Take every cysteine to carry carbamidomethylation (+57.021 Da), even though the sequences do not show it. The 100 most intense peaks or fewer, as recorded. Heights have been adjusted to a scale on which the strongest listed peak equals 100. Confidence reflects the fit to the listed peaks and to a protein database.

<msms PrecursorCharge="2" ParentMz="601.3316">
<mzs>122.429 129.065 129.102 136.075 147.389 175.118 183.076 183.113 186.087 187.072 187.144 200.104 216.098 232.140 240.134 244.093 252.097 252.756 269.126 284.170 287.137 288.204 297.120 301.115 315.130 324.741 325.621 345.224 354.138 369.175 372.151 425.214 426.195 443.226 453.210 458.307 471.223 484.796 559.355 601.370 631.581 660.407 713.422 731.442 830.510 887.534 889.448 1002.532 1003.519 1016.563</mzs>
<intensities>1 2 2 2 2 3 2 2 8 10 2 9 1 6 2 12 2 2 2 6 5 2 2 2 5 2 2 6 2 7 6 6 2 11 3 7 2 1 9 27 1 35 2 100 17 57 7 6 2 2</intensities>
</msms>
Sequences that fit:
#1 AGGEGVATTLLGR - 99%
Modifications: none | Molecular formula: C50H88N16O18 | Calculated mass: 1200.6463 Da | Mass error: +2.0 ppm | Backbone bonds with an ion: 11 of 12 | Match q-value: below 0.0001 | Order not fixed by the main ion series: A1-G2
Peak labels: y1 = 175.118, y2 = 232.140, y3 = 345.224, y4 = 458.307, y5 = 559.355, y6 = 660.407, y7 = 731.442, y8 = 830.510, y9 = 887.534, y10 = 1016.563, b2 = 129.065, b3 = 186.087, b4 = 315.130, b5 = 372.151, b6 = 471.223, y7-H2O = 713.422, b4-H2O = 297.120, b5-H2O = 354.138, b6-H2O = 453.210, a4 = 287.137, a6 = 443.226, internal GE = 187.072, internal GGE = 244.093, internal GGEG = 301.115

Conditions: Species in the dataset: Spodoptera frugiperda and Trichoplusia ni. Conditions of this sample: strain: High Five; material: cells; extract: tryptic peptides, high pH reversed-phase prefractionated; method: MaxQuant Andromeda peak list, HCD FTMS. Enzymatic digestion was performed using trypsin. Charge deconvolution was applied to those fragments whose charge was readable.